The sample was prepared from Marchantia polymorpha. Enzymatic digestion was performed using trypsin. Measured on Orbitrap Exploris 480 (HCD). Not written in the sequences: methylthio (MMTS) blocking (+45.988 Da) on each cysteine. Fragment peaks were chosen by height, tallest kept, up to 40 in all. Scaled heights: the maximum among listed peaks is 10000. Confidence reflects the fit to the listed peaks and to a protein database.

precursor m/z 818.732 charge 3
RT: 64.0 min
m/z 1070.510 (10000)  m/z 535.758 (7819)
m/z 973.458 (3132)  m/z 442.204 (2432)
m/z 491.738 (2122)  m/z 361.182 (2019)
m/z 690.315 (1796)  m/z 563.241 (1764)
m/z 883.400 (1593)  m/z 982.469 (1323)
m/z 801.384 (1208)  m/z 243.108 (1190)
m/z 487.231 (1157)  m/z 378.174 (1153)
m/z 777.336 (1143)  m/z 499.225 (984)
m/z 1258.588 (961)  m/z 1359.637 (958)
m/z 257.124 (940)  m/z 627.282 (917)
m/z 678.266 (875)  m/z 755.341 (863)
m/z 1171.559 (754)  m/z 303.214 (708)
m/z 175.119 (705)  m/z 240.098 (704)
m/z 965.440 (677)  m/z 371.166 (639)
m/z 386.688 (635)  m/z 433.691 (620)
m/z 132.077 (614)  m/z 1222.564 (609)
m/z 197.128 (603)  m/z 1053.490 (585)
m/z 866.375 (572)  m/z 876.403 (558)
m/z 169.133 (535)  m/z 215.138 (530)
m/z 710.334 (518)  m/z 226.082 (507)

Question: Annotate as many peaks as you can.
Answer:
  175.119 y1
  361.182 y3
  563.241 y5
  678.266 y6
  777.336 y7
  876.403 y8
  973.458 y9
  487.231 y9²⁺
  1070.510 y10
  535.758 y10²⁺
  1171.559 y11
  1258.588 y12
  1359.637 y13
  243.108 b2
  371.166 b3
  499.225 b4
  627.282 b5
  755.341 b6
  883.400 b7
  982.469 b8
  1053.490 y10-NH3
  226.082 b2-NH3
  866.375 b7-NH3
  965.440 b8-NH3
  169.133 int. PV-CO
  197.128 int. PV
  215.138 int. LT
  257.124 int. QQ

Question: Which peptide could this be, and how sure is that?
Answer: NQQQQQQVLTSTPPVVDSDGER
Match confidence: 99%

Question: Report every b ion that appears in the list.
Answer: b2, b3, b4, b5, b6, b7 and b8.

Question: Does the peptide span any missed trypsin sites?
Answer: No site was missed.

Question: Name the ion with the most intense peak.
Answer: Peak at m/z 1070.510, assigned y10: the last 10 residues (PPVVDSDGER), charge 1+.

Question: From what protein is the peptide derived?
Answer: Eukaryotic translation initiation factor 4 gamma 2 (AXG93_2145s1300, A0A176VZX5), residues 893 to 914 (not unique: other genes encoding it, 1).